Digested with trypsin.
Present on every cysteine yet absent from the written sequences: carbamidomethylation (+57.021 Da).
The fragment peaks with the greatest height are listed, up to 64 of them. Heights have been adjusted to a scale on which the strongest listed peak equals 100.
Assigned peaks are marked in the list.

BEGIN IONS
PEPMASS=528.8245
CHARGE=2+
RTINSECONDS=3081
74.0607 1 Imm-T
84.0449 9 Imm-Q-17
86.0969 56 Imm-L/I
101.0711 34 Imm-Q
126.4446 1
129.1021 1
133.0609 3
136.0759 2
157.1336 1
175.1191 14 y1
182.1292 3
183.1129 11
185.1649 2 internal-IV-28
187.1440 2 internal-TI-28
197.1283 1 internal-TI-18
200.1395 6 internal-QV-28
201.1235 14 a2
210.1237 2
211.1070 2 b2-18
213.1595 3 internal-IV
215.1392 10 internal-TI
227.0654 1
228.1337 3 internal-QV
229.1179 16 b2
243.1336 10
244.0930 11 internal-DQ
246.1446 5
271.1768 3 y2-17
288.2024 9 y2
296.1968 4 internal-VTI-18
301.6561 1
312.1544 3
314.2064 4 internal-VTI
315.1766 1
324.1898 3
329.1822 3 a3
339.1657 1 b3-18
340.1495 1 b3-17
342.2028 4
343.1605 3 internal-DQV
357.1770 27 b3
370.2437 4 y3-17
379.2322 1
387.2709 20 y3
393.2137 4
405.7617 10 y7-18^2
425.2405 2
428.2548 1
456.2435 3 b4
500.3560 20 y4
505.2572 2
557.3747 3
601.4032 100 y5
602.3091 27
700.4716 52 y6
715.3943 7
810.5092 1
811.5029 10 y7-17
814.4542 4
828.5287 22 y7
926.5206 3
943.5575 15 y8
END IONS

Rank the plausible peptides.
LDQVTIVLR (confident)
Likely co-fragmented peptide: ELVLPAMQR (2+), giving 243.1336 (b2), 342.2028 (b3), 505.2572 (y4), 602.3091 (y5), 715.3943 (y6)